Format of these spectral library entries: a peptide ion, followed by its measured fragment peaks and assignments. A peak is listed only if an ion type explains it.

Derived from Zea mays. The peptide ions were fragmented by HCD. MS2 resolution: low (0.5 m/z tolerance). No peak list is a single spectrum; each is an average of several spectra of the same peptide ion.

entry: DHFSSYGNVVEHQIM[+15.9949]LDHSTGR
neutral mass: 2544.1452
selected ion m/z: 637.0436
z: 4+
    235.15;56 (b2-H2O)
    279.23;37 (y5^2)
    400.22;72 (b3)
    420.31;69 (y4)
    557.39;100 (y5)
    558.41;33 (y5 13C)
    672.38;39 (y6)
    720.61;56 (y12^2)
    770.13;76 (y13^2)
    785.51;31 (y7)
    876.72;16 (y15^2)
    908.44;71 (b8)
    909.51;49 (b8 13C)
    932.53;29 (y8)
    986.74;21 (y17^2)
    1007.50;36 (b9)
    1008.48;17 (b9 13C)
    1045.59;24 (y9)
Match confidence: 99%

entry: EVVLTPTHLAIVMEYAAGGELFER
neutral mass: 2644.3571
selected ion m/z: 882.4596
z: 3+
    136.05;22 (immonium Y)
    175.20;16 (y1)
    201.23;20 (a2)
    229.24;16 (b2)
    304.23;6 (y2)
    328.26;13 (b3)
    413.33;6 (a4)
    424.31;5 (b4-NH3)
    451.37;10 (y3)
    524.43;6 (b5-H2O)
    531.49;7 (b10^2)
    564.45;18 (y4)
    587.89;9 (b11^2)
    628.61;6 (b12-H2O^2)
    637.63;12 (b12^2)
    693.55;10 (y5)
    750.50;35 (y6)
    751.49;8 (y6 13C)
    807.54;100 (y7)
    808.55;28 (y7 13C)
    878.58;81 (y8)
    879.52;25 (y8 13C)
    949.57;51 (y9)
    950.58;17 (y9 13C)
    990.70;7 (b9)
    1043.67;9 (b10-H2O or y19-H2O^2)
    1061.71;22 (b10)
    1062.73;9 (b10 13C)
    1112.63;31 (y10)
    1113.63;13 (y10 13C)
    1156.75;13 (b11-H2O)
    1157.76;6 (b11-H2O 13C)
    1174.78;35 (b11)
    1175.79;16 (b11 13C)
    1241.69;18 (y11)
    1242.68;8 (y11 13C)
    1255.84;7 (b12-H2O)
    1256.84;6 (b12-H2O 13C)
    1273.82;25 (b12)
    1274.78;13 (b12 13C)
    1372.71;14 (y12)
    1373.73;7 (y12 13C)
    1404.85;6 (b13)
    1471.79;5 (y13)
    1533.93;12 (b14)
    1534.92;8 (b14 13C)
Match confidence: 99%

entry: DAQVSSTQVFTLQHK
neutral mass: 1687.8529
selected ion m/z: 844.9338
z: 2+
    129.25;28 (y1-H2O)
    147.03;17 (y1)
    159.08;38 (a2)
    187.06;50 (b2)
    266.21;18 (y2-H2O)
    284.24;25 (y2)
    297.09;18 (b3-H2O)
    315.09;100 (b3)
    412.30;16 (y3)
    414.34;25 (b4)
    501.35;13 (b5)
    525.34;19 (y4)
    609.40;19 (y5-NH3)
    626.48;22 (y5)
    773.50;35 (y6)
    872.56;23 (y7)
    983.59;17 (y8-NH3)
    1000.63;14 (y8)
    1101.68;27 (y9)
    1102.67;21 (y9 13C)
    1188.62;35 (y10)
    1189.72;20 (y10 13C)
    1275.73;83 (y11)
    1276.68;58 (y11 13C)
    1374.66;22 (y12)
    1375.73;17 (y12 13C)
Match confidence: 99%

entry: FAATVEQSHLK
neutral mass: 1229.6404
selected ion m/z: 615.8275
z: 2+
    130.30;8 (y1-NH3)
    147.16;23 (y1)
    191.21;81 (a2)
    201.21;7 (b2-H2O)
    219.17;100 (b2)
    260.26;10 (y2)
    290.18;22 (b3)
    373.26;18 (b4-H2O)
    391.31;8 (b4)
    397.34;16 (y3)
    420.91;11 (y7^2)
    471.39;13 (y8^2)
    484.38;22 (y4)
    506.96;21 (y9^2)
    542.49;8 (y10^2)
    595.41;19 (y5-NH3)
    606.81;9 (p-H2O^2)
    612.46;23 (y5)
    723.50;17 (y6-H2O)
    741.50;84 (y6)
    742.47;22 (y6 13C)
    840.58;61 (y7)
    841.56;18 (y7 13C)
    941.60;65 (y8)
    942.60;20 (y8 13C)
    994.59;27 (y9-H2O)
    1012.61;69 (y9)
    1013.59;21 (y9 13C)
    1083.66;12 (y10)
    1084.58;7 (b10)
Match confidence: 99%